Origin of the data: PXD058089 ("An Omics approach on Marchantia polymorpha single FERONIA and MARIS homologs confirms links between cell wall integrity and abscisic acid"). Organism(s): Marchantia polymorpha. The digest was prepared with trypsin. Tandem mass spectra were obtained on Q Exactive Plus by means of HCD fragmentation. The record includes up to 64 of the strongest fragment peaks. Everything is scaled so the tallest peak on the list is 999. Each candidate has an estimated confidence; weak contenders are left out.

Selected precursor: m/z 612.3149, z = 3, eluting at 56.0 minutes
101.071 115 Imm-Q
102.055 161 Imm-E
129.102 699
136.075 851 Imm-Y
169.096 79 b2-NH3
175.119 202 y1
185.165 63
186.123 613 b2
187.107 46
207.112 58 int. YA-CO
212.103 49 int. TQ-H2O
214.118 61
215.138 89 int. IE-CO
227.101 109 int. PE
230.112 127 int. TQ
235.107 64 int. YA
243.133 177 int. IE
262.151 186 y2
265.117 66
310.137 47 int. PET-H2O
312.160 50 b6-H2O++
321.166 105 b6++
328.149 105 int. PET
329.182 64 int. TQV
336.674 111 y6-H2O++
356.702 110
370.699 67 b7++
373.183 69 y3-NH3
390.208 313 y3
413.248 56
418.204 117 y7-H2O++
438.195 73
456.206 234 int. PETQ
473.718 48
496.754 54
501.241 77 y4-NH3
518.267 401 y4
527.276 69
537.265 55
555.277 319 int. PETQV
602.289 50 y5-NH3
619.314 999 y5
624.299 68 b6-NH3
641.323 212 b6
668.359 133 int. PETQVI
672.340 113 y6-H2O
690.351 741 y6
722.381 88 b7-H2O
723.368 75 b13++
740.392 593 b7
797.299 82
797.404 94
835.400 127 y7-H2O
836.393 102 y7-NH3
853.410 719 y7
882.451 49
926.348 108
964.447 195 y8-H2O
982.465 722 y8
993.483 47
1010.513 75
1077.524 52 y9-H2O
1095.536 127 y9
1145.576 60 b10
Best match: GKPETQVIEYATQQSR 99%
PTMs: none
Calculated mass: 1833.9221 Da
Precursor mass error: +0.4 ppm
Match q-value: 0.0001
Precursor neutral mass: 1833.923 Da
Stretches of unproven order: G1-K2, P3-Q6